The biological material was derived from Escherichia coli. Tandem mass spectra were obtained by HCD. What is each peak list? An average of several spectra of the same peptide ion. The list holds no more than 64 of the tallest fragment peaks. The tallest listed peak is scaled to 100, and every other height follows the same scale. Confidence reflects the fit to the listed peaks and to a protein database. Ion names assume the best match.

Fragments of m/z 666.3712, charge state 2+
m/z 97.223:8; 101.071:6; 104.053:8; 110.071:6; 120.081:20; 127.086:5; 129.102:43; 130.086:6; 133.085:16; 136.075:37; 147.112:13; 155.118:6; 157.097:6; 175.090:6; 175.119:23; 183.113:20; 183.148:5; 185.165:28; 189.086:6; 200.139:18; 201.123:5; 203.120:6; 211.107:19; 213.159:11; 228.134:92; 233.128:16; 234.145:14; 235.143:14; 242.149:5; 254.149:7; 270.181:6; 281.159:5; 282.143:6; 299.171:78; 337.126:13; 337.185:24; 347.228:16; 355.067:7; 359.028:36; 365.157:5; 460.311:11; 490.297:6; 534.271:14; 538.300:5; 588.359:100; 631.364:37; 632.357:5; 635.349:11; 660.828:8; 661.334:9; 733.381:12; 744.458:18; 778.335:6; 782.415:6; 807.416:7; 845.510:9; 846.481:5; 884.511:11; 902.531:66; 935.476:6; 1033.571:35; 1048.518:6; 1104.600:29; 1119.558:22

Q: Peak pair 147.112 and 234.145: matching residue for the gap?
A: The two peaks differ by 87.033; this matches serine (S), residue mass 87.032.

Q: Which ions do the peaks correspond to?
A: 101.071 -> Imm-Q, 104.053 -> Imm-M, 129.102 -> y1-H2O, 130.086 -> y1-NH3, 147.112 -> y1, 157.097 -> int(GV), 183.113 -> int(LS-H2O), 200.139 -> a2, 201.123 -> int(LS), 211.107 -> b2-NH3, 228.134 -> b2, 234.145 -> y2, 242.149 -> int(QL), 281.159 -> b3-H2O, 282.143 -> b3-NH3, 299.171 -> b3, 347.228 -> y3, 460.311 -> y4, 744.458 -> y7, 845.510 -> y8, 884.511 -> y9-H2O, 902.531 -> y9, 1033.571 -> y10, 1104.600 -> y11

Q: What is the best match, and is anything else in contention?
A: LNAMGTGVQLLSK - 0.99

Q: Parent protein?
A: Anaerobic glycerol-3-phosphate dehydrogenase subunit C (glpC, P0A996), residues 186 to 198.

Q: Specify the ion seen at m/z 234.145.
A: Ion y2 is the peak at m/z 234.145: the last 2 residues (SK), charge 1+.

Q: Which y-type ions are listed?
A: y1, y2, y3, y4, y7, y8, y9, y10 and y11.

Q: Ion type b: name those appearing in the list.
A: b2 and b3.